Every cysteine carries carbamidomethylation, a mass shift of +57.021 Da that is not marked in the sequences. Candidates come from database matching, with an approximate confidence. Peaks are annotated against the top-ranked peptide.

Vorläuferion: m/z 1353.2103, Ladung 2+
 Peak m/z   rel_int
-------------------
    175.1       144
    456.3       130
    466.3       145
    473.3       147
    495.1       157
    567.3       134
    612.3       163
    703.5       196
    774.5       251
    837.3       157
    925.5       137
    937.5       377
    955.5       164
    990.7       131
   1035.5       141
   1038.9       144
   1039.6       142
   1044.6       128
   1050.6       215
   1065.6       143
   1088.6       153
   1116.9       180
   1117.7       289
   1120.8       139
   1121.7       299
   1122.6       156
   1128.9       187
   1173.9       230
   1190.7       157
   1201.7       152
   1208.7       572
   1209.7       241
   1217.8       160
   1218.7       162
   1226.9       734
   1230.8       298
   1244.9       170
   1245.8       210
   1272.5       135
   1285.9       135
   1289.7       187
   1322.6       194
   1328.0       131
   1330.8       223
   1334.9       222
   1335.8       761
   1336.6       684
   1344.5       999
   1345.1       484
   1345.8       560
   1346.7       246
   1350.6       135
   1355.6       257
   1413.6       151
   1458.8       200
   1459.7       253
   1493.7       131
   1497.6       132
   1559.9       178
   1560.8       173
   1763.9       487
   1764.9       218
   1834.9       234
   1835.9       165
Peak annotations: [(466.3, "y4"), (703.5, "y6 +AR[+10.0083]"), (774.5, "y7 +A"), (937.5, "y8 +Y"), (1050.6, "y9 +I"), (1121.7, "y10 +A"), (1208.7, "y11 +S"), (1345.8, "y12 +H"), (1458.8, "y13 +L"), (1559.9, "y14 +T"), (1763.9, "y16 +GF"), (1834.9, "y17 +A"), (1088.6, "y20^2+ +VNQ"), (1173.9, "y22^2+ +LG"), (1230.8, "y23^2+ +N"), (473.3, "b5"), (1120.8, "b22^2+"), (1226.9, "b24^2+ +PD"), (1190.7, "y11-18"), (456.3, "b5-17"), (612.3, "b7-17"), (925.5, "b10-17"), (1344.5, "parent-18^2+"), (1345.1, "parent-17^2+"), (1122.6, "y10 isotope"), (1209.7, "y11 isotope"), (1346.7, "y12 isotope"), (1560.8, "y14 isotope"), (1764.9, "y16 isotope"), (1835.9, "y17 isotope")]
Possible sequences:
1. GSTNLGVNQAGFTLHSAIYAAR[+10.0083]PDVK[+8.0142] [0.99]
Formula: C106[13C]12H187N29[15N]6O37; Theoretical neutral mass: 2704.4052 Da; Intensity explained: 56%; Backbone bonds with an ion: 17 of 25; Protein match: Alpha-adducin (ADD1, P35611); Location: 210-235; Neutral mass: 2704.406 Da; Residues the ladder does not order: G1-T3, V7-Q9, G11-F12, A21-R22, P23-D24, V25-K26

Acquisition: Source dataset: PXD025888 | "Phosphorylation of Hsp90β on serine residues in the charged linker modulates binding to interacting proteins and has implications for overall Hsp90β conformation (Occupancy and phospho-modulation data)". The sample under study is from Homo sapiens. These spectra were measured on Orbitrap Fusion. Fragment tolerance: 0.5 m/z.